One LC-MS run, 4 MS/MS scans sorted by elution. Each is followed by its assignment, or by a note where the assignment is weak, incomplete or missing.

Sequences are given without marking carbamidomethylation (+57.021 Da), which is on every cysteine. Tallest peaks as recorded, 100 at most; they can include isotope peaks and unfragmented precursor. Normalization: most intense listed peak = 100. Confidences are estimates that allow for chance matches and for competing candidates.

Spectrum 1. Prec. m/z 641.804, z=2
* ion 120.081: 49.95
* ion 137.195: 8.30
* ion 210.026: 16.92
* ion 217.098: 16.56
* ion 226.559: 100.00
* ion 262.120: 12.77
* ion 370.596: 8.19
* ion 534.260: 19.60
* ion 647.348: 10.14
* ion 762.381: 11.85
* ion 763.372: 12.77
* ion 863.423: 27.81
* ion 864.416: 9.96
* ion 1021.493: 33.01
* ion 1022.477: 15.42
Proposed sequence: FNGTTDIANSSR, 90%
What each peak is: 534.260 -> y5, 647.348 -> y6 +I, 762.381 -> y7 +D, 863.423 -> y8 +T, 1021.493 -> y10 +GT, 262.120 -> b2 +FN, 120.081 -> imm. F

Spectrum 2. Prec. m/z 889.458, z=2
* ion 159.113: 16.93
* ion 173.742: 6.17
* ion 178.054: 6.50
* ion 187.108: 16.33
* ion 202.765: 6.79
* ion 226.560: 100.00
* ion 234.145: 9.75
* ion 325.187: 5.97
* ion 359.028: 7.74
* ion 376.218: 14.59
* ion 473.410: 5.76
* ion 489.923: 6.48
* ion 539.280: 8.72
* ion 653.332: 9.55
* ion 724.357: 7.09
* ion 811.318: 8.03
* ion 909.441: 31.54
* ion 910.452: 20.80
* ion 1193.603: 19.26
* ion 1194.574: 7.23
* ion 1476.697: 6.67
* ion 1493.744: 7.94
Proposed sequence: SVVGLEGNIGQANYAASK, 90%
What each peak is: 234.145 -> y2 +SK, 376.218 -> y4 +AA, 539.280 -> y5 +Y, 653.332 -> y6 +N, 724.357 -> y7 +A, 909.441 -> y9 +GQ, 1193.603 -> y12 +GNI, 187.108 -> b2 +SV, 325.187 -> b4-H2O, 159.113 -> a2, 910.452 -> y9 isotope

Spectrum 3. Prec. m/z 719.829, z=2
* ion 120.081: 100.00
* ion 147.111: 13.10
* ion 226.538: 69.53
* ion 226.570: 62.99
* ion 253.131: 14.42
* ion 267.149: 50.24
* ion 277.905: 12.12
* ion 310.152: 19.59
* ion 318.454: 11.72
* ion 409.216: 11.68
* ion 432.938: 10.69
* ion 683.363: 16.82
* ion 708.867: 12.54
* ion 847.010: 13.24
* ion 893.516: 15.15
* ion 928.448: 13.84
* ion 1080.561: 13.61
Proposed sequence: FFSEIQM[+15.9949]MVGPH, 45% or FFSEIQMM[+15.9949]VGPH, 35%
These differ only in where the modification sits.
What each peak is under the best match: 253.131 -> y2 +PH, 310.152 -> y3 +G, 409.216 -> y4 +V, 928.448 -> y8, 267.149 -> a2, 120.081 -> imm. F

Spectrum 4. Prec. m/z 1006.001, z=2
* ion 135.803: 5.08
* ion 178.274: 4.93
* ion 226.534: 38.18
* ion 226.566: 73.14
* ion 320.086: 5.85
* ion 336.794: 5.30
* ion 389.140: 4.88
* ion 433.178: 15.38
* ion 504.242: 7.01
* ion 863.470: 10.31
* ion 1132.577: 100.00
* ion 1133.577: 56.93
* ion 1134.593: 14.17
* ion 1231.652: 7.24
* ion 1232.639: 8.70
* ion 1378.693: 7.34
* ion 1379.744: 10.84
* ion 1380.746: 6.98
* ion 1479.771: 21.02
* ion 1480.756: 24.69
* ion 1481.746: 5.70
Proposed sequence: LGM[+15.9949]DVTFVPGDFNTLVNR, 90%
What each peak is: 863.470 -> y7, 1132.577 -> y10 +PGD, 1231.652 -> y11 +V, 1378.693 -> y12 +F, 1479.771 -> y13 +T, 433.178 -> b4, 1133.577 -> y10 isotope

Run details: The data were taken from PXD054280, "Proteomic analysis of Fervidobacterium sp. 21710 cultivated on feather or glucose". The study asks which enzymes the thermophilic anaerobic bacterium Fervidobacterium sp. 21710 uses to degrade chicken feather keratin. Cells were grown with feather or glucose as sole carbon source, and both the cellular proteome and the exoproteome were analysed by label-free shotgun proteomics and compared between feather and glucose cultures. Experimental condition: organism: Fervidobacterium sp; strain: DSM 21710; genome: CP126500. Digestion was done with trypsin. Source instrument: Orbitrap Exploris 480.